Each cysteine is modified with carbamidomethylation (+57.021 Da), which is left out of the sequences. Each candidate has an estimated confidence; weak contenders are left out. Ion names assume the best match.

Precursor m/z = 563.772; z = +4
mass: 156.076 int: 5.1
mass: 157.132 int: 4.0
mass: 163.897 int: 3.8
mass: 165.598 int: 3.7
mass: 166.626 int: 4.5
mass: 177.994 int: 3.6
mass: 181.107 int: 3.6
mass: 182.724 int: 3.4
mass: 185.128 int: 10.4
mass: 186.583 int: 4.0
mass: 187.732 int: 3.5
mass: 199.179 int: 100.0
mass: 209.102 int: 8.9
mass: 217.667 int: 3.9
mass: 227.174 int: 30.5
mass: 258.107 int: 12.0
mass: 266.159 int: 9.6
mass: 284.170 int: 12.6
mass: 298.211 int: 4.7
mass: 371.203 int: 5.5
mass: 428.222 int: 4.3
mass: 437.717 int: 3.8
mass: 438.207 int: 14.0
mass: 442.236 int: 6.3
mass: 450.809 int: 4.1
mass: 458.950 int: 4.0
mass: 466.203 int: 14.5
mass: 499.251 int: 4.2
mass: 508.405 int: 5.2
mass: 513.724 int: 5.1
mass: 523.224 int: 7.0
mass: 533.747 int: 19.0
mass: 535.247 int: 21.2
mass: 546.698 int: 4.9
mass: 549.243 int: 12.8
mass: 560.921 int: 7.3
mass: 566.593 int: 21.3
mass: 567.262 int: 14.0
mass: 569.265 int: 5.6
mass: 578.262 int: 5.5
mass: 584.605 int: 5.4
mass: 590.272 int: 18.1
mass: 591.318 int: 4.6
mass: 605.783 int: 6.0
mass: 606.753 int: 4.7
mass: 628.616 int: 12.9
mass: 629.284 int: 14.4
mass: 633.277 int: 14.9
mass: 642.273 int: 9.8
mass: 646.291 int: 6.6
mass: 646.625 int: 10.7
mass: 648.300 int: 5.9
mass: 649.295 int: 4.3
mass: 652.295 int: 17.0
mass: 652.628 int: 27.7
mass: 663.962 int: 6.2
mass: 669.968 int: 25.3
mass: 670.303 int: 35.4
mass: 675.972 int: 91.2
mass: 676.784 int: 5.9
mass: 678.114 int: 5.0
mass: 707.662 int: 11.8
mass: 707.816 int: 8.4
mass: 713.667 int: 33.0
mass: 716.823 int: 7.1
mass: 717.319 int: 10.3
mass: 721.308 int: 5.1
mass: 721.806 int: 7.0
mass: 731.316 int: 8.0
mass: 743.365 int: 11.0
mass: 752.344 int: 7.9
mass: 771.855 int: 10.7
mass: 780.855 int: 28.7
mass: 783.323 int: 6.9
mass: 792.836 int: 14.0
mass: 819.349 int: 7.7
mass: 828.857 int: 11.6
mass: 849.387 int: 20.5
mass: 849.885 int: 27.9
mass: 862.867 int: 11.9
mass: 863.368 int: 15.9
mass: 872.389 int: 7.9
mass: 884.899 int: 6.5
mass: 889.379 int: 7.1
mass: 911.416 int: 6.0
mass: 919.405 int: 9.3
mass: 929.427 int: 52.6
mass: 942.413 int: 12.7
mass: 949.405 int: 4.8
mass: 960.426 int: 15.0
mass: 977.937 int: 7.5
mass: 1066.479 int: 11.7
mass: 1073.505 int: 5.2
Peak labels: 284.170 = y_2, 371.203 = y_3, 442.236 = y_4, 743.365 = y_7, 929.427 = y_9, 1066.479 = y_10, 533.747 = y_10^2, 569.265 = y_11^2, 648.300 = y_13^2, 716.823 = y_14^2, 752.344 = y_15^2, 780.855 = y_16^2, 849.387 = y_17^2, 566.593 = y_17^3, 884.899 = y_18^2, 590.272 = y_18^3, 942.413 = y_19^2, 628.616 = y_19^3, 977.937 = y_20^2, 652.295 = y_20^3, 675.972 = y_21^3, 713.667 = y_22^3, 227.174 = b_2, 298.211 = b_3, 266.159 = y_2-H2O, 911.416 = y_9-H2O, 771.855 = y_16-H2O^2, 199.179 = a_2, 157.132 = int LA-CO, 181.107 = int AH-CO, 185.128 = int LA, 209.102 = int AH, 258.107 = int AAD, 652.628 = y_20^3 isotope, 717.319 = y_14^2 isotope, 849.885 = y_17^2 isotope
Proposed peptide: ILAADAHGAHGTAHGESAE[Methyl]ASHK
Assignment confidence: moderate, 80%
Competing matches: anything else [very weak, 20%]
Measured neutral mass: 2251.059 Da

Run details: Derived from Flavobacterium johnsoniae UW101. Conditions of this sample: strain: UW101; material: soluble fraction; extract: SDS-PAGE gel bands, trypsin digest. The proteins were cleaved with trypsin. Mass spectrometer used: Orbitrap Fusion Lumos.